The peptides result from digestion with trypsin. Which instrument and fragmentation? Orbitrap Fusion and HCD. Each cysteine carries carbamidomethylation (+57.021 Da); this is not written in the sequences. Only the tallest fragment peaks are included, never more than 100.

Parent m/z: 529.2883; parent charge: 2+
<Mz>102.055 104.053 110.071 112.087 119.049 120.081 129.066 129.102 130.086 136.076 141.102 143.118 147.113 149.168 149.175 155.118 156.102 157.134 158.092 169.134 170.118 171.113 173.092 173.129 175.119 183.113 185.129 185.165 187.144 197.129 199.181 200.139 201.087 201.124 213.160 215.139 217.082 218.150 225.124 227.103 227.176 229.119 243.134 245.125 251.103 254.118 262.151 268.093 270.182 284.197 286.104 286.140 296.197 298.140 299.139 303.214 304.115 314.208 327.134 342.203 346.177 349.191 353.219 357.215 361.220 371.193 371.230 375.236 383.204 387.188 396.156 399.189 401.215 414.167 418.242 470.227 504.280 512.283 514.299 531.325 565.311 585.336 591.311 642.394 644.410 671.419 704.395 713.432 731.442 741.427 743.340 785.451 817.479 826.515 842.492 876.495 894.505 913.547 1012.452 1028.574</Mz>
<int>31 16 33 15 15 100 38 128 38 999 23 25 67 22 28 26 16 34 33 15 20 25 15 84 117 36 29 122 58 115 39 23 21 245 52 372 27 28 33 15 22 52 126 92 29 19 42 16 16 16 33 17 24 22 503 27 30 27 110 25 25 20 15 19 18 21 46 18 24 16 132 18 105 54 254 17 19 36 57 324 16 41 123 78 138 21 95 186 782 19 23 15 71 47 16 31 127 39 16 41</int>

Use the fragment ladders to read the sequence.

With m/z 529.2883 and charge 2+, the precursor has a neutral mass of 1056.562 Da.

y ladder from the C-terminus, baseline water + proton = 19.018:
y1 175.119: +156.101 = R
y2 262.151: +87.032 = S
y3 361.220: +99.069 = V
y4 418.242: +57.022 = G
y5 531.325: +113.083 = L/I
y6 644.410: +113.085 = L/I
y7 731.442: +87.032 = S
y8 894.505: +163.063 = Y
From: last y ion; to: whole peptide (MH+); difference: 163.06 = Y

The b ladder begins at 1.007 (a proton) and is read from the N-terminus:
b2 327.134: +326.127 = maybe Y + Y
b3 414.167: +87.033 = S

The matched sequence, YYSILGVSR, has a theoretical mass of 1056.560 Da. The mass differences alone cannot distinguish L from I.

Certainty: high, 99%
Fragment annotation: 136.076 -> immonium Y | 731.442 -> y7 | 299.139 -> a2 | 531.325 -> y5 | 418.242 -> y4 | 201.124 -> internal SI | 713.432 -> y7-18 | 644.410 -> y6 | 396.156 -> b3-18 | 894.505 -> y8 | 175.119 -> y1 | 327.134 -> b2 | 401.215 -> y4-17 | 245.125 -> y2-17 | 173.129 -> internal SI-28 | 514.299 -> y5-17 | 414.167 -> b3 | 371.230 -> internal SILG | 262.151 -> y2 | 199.181 -> internal IL-28 | 183.113 -> internal SI-18 | 158.092 -> y1-17 | 876.495 -> y8-18 | 251.103 -> internal YS | 314.208 -> internal SIL | 171.113 -> internal LG | 143.118 -> internal LG-28 | 296.197 -> internal SIL-18 | 227.176 -> internal IL | 357.215 -> internal LGVS | 361.220 -> y3 | 270.182 -> internal LGV | 284.197 -> internal ILG | 112.087 -> immonium R-17